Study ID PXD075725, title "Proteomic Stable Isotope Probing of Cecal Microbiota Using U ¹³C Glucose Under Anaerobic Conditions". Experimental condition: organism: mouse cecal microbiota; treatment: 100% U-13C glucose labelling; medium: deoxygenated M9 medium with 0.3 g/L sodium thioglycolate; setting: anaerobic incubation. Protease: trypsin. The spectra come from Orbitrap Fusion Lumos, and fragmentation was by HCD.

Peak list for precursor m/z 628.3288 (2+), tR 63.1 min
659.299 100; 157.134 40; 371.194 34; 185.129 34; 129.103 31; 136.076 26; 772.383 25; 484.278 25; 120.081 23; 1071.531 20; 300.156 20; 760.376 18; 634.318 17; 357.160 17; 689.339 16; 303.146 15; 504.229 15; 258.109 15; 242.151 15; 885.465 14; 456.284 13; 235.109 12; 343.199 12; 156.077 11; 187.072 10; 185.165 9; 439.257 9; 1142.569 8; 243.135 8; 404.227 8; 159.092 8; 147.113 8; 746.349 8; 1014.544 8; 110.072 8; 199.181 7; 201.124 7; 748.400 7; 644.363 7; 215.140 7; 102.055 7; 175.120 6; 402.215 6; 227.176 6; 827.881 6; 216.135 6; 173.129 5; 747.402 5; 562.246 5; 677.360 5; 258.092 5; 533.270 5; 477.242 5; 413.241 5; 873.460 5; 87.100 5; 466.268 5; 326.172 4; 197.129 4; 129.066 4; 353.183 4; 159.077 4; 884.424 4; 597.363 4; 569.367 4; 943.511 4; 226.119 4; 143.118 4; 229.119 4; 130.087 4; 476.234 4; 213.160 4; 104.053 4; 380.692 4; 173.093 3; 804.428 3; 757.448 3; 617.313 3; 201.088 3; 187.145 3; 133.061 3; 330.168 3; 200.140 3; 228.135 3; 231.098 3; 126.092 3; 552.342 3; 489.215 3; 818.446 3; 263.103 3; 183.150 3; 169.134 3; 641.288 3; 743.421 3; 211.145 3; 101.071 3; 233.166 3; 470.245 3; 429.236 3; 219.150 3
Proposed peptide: IAGELLPC[Carbamidomethyl]VFH [secure, 99%]
Modified residues: carbamidomethylation on C8
Monoisotopic mass: 1254.6431 Da
Precursor mass error: -0.0 ppm
Share of listed intensity explained: 61%
Bond coverage: 10 of 10
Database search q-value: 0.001
Neutral mass: 1254.643 Da
Termini: one end was not made by the enzyme
Annotation:
  156.077 y1
  303.146 y2
  402.215 y3
  562.246 y4
  659.299 y5
  772.383 y6
  885.465 y7
  1071.531 y9
  1142.569 y10
  185.129 b2
  242.151 b3
  371.194 b4
  484.278 b5
  597.363 b6
  353.183 b4-H2O
  466.268 b5-H2O
  157.134 a2
  343.199 a4
  456.284 a5
  569.367 a6
  101.071 internal AG-CO
  129.066 internal AG
  159.077 internal GE-CO
  183.150 internal LP-CO
  187.072 internal GE
  199.181 internal LL-CO
  211.145 internal LP
  215.140 internal EL-CO
  227.176 internal LL
  243.135 internal EL
  258.092 internal PC[Carbamidomethyl]
  258.109 internal AGE
  300.156 internal GEL
  357.160 internal PC[Carbamidomethyl]V
  413.241 internal GELL
  470.245 internal LPC[Carbamidomethyl]V
  504.229 internal PC[Carbamidomethyl]VF
  102.055 immonium E
  110.072 immonium H
  120.081 immonium F